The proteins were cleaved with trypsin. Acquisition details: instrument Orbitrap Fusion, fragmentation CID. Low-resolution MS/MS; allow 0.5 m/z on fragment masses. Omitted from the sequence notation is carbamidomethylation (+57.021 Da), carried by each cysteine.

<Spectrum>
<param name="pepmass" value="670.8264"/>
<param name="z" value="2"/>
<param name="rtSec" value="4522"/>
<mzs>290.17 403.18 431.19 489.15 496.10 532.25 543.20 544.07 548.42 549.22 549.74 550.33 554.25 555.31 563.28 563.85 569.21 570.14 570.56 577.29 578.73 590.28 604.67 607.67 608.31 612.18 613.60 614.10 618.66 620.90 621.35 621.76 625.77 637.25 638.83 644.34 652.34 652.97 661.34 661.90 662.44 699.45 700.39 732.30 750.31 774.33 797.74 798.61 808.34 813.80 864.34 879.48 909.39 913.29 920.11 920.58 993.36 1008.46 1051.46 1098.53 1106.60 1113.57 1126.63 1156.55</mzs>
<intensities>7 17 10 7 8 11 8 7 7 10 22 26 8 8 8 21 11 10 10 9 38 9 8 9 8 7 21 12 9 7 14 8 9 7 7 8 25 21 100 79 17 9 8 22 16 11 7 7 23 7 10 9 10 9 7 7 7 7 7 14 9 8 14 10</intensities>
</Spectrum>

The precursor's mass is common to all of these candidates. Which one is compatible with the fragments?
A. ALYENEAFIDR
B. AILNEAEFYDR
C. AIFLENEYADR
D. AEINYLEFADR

Option A.

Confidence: secure
Identified fragments: 661.34 is p-H2O++ | 578.73 is y9++ | 550.33 is y4 | 732.30 is y6-H2O | 403.18 is y3 | 750.31 is y6 | 621.35 is y5 | 532.25 is y4-H2O | 774.33 is b7-NH3 | 864.34 is y7 | 1156.55 is y9 | 563.28 is a5 | 290.17 is y2 | 993.36 is y8 | 1051.46 is b9